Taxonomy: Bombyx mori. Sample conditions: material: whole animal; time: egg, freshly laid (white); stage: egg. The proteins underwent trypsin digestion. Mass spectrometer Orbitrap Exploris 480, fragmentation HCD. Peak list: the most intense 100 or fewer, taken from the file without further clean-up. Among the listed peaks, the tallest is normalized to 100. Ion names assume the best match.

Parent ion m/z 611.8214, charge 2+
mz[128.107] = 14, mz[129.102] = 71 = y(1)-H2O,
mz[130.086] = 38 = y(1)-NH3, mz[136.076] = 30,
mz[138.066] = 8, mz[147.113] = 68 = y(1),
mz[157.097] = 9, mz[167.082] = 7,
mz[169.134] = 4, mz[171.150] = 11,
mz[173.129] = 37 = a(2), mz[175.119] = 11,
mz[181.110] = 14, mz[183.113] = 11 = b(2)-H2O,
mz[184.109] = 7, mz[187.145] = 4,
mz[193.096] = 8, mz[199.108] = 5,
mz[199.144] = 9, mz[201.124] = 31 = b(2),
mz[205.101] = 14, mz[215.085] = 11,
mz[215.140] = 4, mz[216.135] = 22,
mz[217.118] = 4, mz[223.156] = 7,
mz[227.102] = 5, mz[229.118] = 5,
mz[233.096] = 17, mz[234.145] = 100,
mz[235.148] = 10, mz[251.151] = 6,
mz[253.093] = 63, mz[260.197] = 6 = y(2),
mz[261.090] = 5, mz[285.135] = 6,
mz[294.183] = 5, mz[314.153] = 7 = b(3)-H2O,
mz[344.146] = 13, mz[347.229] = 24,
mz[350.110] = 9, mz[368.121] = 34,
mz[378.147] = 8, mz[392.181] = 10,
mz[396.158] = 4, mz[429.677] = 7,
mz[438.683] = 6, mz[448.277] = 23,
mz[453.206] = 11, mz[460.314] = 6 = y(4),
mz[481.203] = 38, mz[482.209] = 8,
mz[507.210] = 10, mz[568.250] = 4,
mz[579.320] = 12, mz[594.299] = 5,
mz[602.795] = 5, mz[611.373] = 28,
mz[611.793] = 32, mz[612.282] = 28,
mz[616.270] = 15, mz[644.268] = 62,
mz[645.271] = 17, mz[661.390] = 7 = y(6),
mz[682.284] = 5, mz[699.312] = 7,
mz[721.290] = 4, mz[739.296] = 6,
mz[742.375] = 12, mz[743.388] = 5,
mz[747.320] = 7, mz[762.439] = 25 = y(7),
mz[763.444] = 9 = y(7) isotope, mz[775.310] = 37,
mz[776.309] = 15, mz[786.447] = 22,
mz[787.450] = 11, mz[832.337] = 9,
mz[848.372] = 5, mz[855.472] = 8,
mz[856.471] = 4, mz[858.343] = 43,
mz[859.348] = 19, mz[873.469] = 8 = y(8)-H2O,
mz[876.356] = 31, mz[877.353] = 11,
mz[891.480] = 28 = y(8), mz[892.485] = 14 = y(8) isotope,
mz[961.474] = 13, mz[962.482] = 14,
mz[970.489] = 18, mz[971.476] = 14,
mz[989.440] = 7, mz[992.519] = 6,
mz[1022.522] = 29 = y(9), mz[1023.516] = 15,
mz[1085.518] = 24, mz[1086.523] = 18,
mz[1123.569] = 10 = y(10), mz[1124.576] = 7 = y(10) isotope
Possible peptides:
1. VTMETNSSLLK (98%)
Calculated mass: 1221.6275 Da
Mass error: +0.6 ppm
Intensity explained: 25%
Cleavages seen: 8 of 10
From protein: Poor Imd response upon knock-in (A0A8R1WIM9)
Protein's organism: Bombyx mori
Observed mass: 1221.628 Da
Stretches of unproven order: N6-S7, S8-L9